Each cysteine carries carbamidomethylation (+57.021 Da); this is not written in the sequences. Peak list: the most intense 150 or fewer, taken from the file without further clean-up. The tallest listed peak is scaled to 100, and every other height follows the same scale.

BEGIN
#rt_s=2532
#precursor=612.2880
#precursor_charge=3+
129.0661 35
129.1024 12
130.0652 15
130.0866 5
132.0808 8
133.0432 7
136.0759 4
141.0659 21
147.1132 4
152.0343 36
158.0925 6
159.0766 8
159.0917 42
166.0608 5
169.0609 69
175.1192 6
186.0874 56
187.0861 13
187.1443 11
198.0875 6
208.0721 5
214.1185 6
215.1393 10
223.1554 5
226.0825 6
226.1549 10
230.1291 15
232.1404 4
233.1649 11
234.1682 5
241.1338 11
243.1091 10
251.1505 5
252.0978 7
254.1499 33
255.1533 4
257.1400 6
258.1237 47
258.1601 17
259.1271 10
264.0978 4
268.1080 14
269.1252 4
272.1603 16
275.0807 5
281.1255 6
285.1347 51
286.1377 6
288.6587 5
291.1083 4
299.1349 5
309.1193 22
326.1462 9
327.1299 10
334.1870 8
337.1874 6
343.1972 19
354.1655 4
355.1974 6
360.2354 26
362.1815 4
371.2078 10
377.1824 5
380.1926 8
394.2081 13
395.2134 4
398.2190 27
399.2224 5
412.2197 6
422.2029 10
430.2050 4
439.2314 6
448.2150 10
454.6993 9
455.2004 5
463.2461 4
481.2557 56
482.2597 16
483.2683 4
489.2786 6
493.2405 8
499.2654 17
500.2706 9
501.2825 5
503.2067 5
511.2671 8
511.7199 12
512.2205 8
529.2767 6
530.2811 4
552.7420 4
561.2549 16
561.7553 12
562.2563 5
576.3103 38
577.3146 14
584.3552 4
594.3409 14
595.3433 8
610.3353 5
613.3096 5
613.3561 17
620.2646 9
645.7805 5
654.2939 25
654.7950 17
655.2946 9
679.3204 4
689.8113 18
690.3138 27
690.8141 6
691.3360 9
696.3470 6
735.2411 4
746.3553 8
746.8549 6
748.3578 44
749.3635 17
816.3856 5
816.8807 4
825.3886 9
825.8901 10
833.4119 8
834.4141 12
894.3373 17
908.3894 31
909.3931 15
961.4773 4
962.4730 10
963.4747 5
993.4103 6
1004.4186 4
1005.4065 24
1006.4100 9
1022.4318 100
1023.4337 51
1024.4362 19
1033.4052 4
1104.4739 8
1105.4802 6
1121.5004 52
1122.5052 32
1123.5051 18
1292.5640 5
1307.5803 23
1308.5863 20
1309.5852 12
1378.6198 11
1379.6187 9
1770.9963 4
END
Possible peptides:
1. GQGTIAWVNCGDSEGRK 99%
Chemical formula: C75H119N25O27S
Monoisotopic mass: 1833.8428 Da
Precursor mass error: -0.3 ppm
Cleavages seen: 14 of 16
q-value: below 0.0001
Species: Dicentrarchus labrax
Precursor neutral mass: 1833.842 Da
What each peak is: [(129.1024, "y1-H2O"), (130.0866, "y1-NH3"), (133.0432, "immonium C(cam)"), (141.0659, "internal GT-H2O"), (147.1132, "y1"), (158.0925, "a2"), (159.0766, "internal GT"), (159.0917, "immonium W"), (169.0609, "b2-NH3"), (186.0874, "b2"), (187.1443, "internal TI-CO"), (214.1185, "internal VN"), (215.1393, "internal TI"), (226.0825, "b3-NH3"), (230.1291, "internal AW-CO"), (243.1091, "b3"), (254.1499, "internal GTI-H2O"), (255.1533, "internal GTI-H2O isotope"), (258.1237, "internal AW"), (259.1271, "internal AW isotope"), (272.1603, "internal GTI"), (275.0807, "internal NC"), (288.6587, "y5++"), (326.1462, "b4-H2O"), (327.1299, "b4-NH3"), (343.1972, "internal GTIA"), (360.2354, "y3"), (371.2078, "internal IAW"), (430.2050, "internal SEGR"), (439.2314, "b5-H2O"), (454.6993, "y8++"), (455.2004, "y8++ isotope"), (489.2786, "y4"), (503.2067, "y9-NH3++"), (511.7199, "y9++"), (512.2205, "y9++ isotope"), (552.7420, "y10-NH3++"), (561.2549, "y10++"), (561.7553, "y10++ isotope"), (562.2563, "y10++ 2nd isotope"), (576.3103, "y5"), (577.3146, "y5 isotope"), (645.7805, "y11-NH3++"), (654.2939, "y11++"), (654.7950, "y11++ isotope"), (655.2946, "y11++ 2nd isotope"), (689.8113, "y12++"), (690.3138, "y12++ isotope"), (690.8141, "y12++ 2nd isotope"), (691.3360, "y6"), (696.3470, "b7-H2O"), (746.3553, "y13++"), (746.8549, "y13++ isotope"), (748.3578, "y7"), (749.3635, "y7 isotope"), (816.3856, "y15-H2O++"), (816.8807, "y15-H2O++ isotope"), (825.3886, "y15++"), (825.8901, "y15++ isotope"), (908.3894, "y8"), (909.3931, "y8 isotope"), (1004.4186, "y9-H2O"), (1005.4065, "y9-NH3"), (1006.4100, "y9-NH3 isotope"), (1022.4318, "y9"), (1023.4337, "y9 isotope"), (1024.4362, "y9 2nd isotope"), (1104.4739, "y10-NH3"), (1105.4802, "y10-NH3 isotope"), (1121.5004, "y10"), (1122.5052, "y10 isotope"), (1123.5051, "y10 2nd isotope"), (1307.5803, "y11"), (1308.5863, "y11 isotope"), (1309.5852, "y11 2nd isotope"), (1378.6198, "y12"), (1379.6187, "y12 isotope")]

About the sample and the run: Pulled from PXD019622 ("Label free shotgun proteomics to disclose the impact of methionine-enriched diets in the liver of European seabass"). Sample source (organism): Dicentrarchus labrax. The sample: material: liver; time: 85 days of feeding. Protein cleavage by trypsin. The experiment used Q Exactive as its mass spectrometer.